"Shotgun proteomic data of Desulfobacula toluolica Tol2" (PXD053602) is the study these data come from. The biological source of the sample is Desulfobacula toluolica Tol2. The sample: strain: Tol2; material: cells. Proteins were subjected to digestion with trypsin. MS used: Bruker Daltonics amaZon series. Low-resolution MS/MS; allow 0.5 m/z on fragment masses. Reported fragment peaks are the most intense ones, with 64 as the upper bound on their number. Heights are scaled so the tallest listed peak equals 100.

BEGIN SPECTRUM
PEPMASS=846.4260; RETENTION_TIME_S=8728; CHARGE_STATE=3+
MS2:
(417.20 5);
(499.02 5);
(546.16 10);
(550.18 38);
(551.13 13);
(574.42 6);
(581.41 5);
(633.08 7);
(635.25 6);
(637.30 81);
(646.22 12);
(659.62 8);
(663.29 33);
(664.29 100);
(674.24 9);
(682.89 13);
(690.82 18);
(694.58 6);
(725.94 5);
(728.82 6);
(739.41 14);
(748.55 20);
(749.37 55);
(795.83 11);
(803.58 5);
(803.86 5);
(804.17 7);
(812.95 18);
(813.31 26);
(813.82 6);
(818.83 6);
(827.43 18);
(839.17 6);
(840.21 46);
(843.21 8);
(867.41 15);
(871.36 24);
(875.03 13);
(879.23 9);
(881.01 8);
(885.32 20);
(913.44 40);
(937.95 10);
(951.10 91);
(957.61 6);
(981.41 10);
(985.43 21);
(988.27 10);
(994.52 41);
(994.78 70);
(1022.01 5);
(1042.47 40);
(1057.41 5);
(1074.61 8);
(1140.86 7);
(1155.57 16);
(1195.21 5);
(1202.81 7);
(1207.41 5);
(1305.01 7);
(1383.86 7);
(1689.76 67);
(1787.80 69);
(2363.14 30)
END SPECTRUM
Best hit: MITAEQKPLKEIIEYISPYDR
Conf.: 99%
Competing matches: nothing close
Elemental formula: C115H185N27O35S; Calculated mass: 2536.3247 Da; Source protein: Methylene-tetrahydrofolate reductase C-terminal-like domain-containing protein (TOL2_C25710, K0NIF4); Species: Desulfobacula toluolica; Order taken from the database: M1-A4, K7-I12, Y15-I16, P18-D20
Interpreted peaks:
* 951.10 = b16++
* 637.30 = y5
* 994.78 = b17++
* 1042.47 = y8
* 913.44 = y7
* 550.18 = y4
* 663.29 = b17+++
* 2363.14 = b20
* 813.31 = b14++
* 871.36 = a8
* 985.43 = b17-H2O++
* 748.55 = b13++
* 885.32 = b15-H2O++
* 690.82 = y11-NH3++ or y11-H2O++
* 1155.57 = y9
* 739.41 = b13-H2O++
* 551.13 = y4 isotope
* 682.89 = b12-H2O++
* 646.22 = a6
* 546.16 = b5
* 988.27 = y16-NH3++
* 674.24 = b6
* 804.17 = b14-H2O++
* 417.20 = b4